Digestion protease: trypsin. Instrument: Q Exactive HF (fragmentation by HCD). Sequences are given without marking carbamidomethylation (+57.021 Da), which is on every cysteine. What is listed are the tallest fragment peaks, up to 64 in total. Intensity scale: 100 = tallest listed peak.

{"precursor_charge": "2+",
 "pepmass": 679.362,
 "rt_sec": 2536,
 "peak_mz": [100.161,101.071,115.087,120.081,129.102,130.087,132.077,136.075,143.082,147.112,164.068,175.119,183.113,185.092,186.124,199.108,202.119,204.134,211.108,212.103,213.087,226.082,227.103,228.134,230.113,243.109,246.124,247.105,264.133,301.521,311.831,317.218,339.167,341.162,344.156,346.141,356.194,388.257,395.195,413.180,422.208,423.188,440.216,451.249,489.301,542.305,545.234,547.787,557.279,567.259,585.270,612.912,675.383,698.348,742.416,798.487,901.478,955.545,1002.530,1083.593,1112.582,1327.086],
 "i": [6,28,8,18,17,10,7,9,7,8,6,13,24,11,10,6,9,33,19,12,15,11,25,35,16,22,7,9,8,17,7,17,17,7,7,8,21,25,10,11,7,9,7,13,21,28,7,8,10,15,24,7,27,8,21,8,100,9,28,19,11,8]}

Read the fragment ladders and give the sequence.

The neutral mass calculated from the precursor m/z 679.362 and charge 2+ is 1356.709 Da.

Start at 19.018 (water plus a proton) and follow the y series from the C-terminus:
y1 147.112: +128.094 = K
y2 204.134: +57.022 = G
y3 317.218: +113.084 = L/I
y4 388.257: +71.039 = A
y5 489.301: +101.044 = T
y6 675.383: +186.082 = W
y8 901.478: +226.095 = possibly E + P
y9 1002.530: +101.052 = T
Interval from the last y ion to the full peptide (MH+): 355.19 = a gap that this step does not resolve

Here is the b series, read from the N-terminus and starting from a proton (1.007):
b2 228.134: +227.127 = possibly A + R, or L/I + N, or Q + V
b3 356.194: +128.060 = Q

These singly charged ions give only part of the sequence: (227.127 Da)QT(226.095 Da)WTALGK. I and L are not distinguished.

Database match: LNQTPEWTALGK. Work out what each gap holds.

Gap 227.127 -> LN (227.127)
Gap 226.095 -> PE (226.095)
Calculated mass 1356.704 Da; observed 1356.709 Da.

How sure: 99%
What each peak is:
ion	m/z
imm. Q	101.071
y1-H2O	129.102
y1-NH3	130.087
y1	147.112
y2-H2O	186.124
internal TP	199.108
internal QT-CO	202.119
y2	204.134
b2-NH3	211.108
internal QT-H2O	212.103
internal PE	227.103
b2	228.134
internal QT	230.113
internal NQ	243.109
y3	317.218
b3-NH3	339.167
internal NQT	344.156
b3	356.194
y4	388.257
internal PEW	413.180
b4-NH3	440.216
y8++	451.249
y5	489.301
y10-NH3++	557.279
internal PEWTA	585.270
y6	675.383
internal PEWTAL	698.348
y8	901.478
y9	1002.530
y10-H2O	1112.582